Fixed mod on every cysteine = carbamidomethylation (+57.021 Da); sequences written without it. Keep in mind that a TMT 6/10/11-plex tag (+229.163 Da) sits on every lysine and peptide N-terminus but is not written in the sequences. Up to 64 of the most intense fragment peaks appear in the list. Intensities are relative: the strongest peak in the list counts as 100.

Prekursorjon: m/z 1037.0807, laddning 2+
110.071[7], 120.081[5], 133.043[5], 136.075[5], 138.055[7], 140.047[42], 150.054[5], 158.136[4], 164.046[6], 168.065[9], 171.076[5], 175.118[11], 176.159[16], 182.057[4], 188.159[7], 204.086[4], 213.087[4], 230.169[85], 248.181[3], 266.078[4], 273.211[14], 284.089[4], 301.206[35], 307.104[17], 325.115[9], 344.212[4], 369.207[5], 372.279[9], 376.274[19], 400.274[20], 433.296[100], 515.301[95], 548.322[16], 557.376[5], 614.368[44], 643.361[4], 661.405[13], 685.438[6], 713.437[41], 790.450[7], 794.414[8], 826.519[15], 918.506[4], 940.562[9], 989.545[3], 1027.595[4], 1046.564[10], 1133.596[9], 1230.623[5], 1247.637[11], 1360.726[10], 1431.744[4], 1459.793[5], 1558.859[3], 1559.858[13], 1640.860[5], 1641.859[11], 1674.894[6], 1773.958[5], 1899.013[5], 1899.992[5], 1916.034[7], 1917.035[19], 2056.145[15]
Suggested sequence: AVDVVLNSGAQELDGK
Estimated probability: 0.99
Mass error: -2.5 ppm; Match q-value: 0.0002; Protein match: RRM domain-containing protein (NEMVEDRAFT_v1g108947, A7S8S5); Species: Nematostella vectensis; Precursor neutral mass: 2072.147 Da
Peak assignments: y1 (376.274); y2 (433.296); y3 (548.322); y4 (661.405); y5 (790.450); y6 (918.506); y7 (989.545); y8 (1046.564); y9 (1133.596); y10 (1247.637); y11 (1360.726); y12 (1459.793); y13 (1558.859); b1 (301.206); b2 (400.274); b3 (515.301); b4 (614.368); b5 (713.437); b6 (826.519); b7 (940.562); b8 (1027.595); b14 (1640.860); a1 (273.211); a2 (372.279); a5 (685.438); tag ion (230.169)

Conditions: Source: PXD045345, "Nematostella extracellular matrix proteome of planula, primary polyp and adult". Sample from Nematostella vectensis. Proteins were proteolysed with trypsin. MS instrument: Q Exactive.